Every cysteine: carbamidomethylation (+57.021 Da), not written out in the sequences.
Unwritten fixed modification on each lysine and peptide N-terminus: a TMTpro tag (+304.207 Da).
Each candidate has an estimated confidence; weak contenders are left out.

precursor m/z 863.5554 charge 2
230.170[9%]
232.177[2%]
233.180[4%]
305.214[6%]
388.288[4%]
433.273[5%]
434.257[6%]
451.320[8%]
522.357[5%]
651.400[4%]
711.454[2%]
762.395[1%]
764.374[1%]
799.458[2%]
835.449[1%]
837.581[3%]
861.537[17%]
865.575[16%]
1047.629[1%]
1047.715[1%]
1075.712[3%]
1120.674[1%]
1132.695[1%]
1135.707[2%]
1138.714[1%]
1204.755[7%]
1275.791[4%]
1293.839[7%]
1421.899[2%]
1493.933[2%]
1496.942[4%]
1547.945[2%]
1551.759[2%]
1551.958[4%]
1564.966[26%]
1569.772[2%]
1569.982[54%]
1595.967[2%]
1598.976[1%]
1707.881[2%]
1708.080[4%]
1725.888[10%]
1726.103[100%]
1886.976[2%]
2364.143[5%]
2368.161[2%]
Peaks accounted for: 451.320 [y(1) +K], 522.357 [y(2) +A], 651.400 [y(3) +E], 861.537 [y(5) +PI], 1293.839 [y(6) +K], 433.273 [b(1) +Q], 865.575 [b(2) +K], 1075.712 [b(4) +PI], 1204.755 [b(5) +E], 1275.791 [b(6) +A], 837.581 [a(2)], 1047.715 [a(4)], 1726.103 [precursor], 305.214 [cleaved tag]
Call: QKPIEAK
Conf.: likely, 65%
Measured neutral mass: 1725.096 Da

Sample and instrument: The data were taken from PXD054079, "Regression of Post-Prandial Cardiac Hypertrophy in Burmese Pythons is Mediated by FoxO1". This sample is of Python bivittatus origin. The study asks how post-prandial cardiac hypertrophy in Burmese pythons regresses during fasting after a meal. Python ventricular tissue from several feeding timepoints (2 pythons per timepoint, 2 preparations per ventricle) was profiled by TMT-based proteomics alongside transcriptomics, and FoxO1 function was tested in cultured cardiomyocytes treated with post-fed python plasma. Sample details: material: heart ventricle tissue; mixed: pooled feeding timepoints (TMT multiplex). Enzyme used for proteolysis: trypsin. The experiment used Q Exactive HF-X as its mass spectrometer. Fragment m/z values are singly charged equivalents where a charge could be assigned, and as recorded otherwise.